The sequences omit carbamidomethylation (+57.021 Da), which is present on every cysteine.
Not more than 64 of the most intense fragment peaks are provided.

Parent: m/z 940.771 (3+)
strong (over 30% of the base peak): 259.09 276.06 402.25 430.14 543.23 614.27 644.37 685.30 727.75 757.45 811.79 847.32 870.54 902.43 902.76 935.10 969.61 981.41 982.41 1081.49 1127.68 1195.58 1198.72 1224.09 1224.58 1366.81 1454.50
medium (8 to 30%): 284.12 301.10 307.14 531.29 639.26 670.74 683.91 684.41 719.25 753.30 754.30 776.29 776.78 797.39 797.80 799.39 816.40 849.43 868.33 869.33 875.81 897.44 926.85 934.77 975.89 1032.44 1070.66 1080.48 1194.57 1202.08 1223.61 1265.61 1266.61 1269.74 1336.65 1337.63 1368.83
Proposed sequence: DCVGPEVENACANPAAGTVILLENLR with a calcium ion in place of two protons (+37.947 Da); the site is not settled [90%]
Source protein: Phosphoglycerate kinase 1 (Pgk1, P09411)
Protein's organism: Mus musculus
Assigned peaks:
- 402.25: y3
- 531.29: y4
- 644.37: y5
- 757.45: y6
- 870.54: y7
- 969.61: y8
- 1070.66: y9
- 1127.68: y10
- 1198.72: y11
- 1269.74: y12
- 1366.81: y13
- 683.91: y13(2+)
- 902.43: y25(3+)
- 276.06: b2
- 1454.50: b13
- 934.77: precursor-H2O(3+)
- 935.10: precursor-NH3(3+)
- 284.12: int GPE
- 684.41: y13(2+) 13C
- 902.76: y25(3+) 13C

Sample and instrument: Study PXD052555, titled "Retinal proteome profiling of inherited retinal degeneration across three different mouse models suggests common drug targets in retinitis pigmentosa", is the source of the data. In terms of species, the sample is from Mus musculus. Frozen retinas ground in liquid nitrogen, lysed in SDC buffer, reduced with TCEP, alkylated with chloroacetamide, digested with Lys-C and trypsin, desalted on C18; label-free DDA LC-MS/MS on Q Exactive, MaxQuant/MaxLFQ quantification. Sample conditions: material: retina; genotype: wild type; health: healthy; time: postnatal day 38; setting: dark rearing to postnatal day 28, then cyclic light rearing for 9 days; sex: male. Digestion: trypsin. The spectra come from Q Exactive, and fragmentation was by HCD.